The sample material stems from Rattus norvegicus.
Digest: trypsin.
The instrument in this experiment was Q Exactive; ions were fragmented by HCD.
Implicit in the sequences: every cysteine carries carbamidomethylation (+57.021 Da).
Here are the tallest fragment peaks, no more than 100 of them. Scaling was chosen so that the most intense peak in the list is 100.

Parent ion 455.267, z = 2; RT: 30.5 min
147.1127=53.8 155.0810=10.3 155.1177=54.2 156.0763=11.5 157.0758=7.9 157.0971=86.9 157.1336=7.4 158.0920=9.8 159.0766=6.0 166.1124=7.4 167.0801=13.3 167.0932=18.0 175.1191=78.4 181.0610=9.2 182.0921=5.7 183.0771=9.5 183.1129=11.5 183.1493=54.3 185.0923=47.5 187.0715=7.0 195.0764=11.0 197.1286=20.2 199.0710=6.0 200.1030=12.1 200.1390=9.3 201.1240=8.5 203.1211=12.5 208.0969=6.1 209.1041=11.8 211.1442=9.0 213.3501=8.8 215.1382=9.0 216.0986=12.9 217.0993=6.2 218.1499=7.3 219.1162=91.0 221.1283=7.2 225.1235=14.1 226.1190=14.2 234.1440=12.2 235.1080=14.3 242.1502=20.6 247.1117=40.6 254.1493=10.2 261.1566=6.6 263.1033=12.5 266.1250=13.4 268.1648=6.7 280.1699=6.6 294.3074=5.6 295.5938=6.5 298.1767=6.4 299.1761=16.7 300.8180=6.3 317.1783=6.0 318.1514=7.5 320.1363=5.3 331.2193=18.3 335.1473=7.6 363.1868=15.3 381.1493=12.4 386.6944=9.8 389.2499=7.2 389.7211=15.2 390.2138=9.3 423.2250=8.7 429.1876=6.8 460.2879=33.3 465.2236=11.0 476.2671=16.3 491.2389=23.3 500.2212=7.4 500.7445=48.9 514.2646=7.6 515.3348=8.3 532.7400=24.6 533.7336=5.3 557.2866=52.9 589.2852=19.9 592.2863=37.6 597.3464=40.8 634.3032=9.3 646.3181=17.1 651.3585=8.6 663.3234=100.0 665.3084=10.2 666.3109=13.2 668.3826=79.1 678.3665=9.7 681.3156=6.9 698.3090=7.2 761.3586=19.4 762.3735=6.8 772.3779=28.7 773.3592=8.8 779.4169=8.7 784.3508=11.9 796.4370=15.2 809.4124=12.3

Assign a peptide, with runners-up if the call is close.
1) IQAHATLR [high, 99%]

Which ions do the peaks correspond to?
y1-NH3: 158.0920
y1: 175.1191
b2-NH3: 225.1235
b2: 242.1502
y5(2+): 299.1761
y3: 389.2499
y7-H2O(2+): 389.7211
y7-NH3(2+): 390.2138
y4: 460.2879
y5: 597.3464
y6-NH3: 651.3585
y6: 668.3826
y7-NH3: 779.4169
y7: 796.4370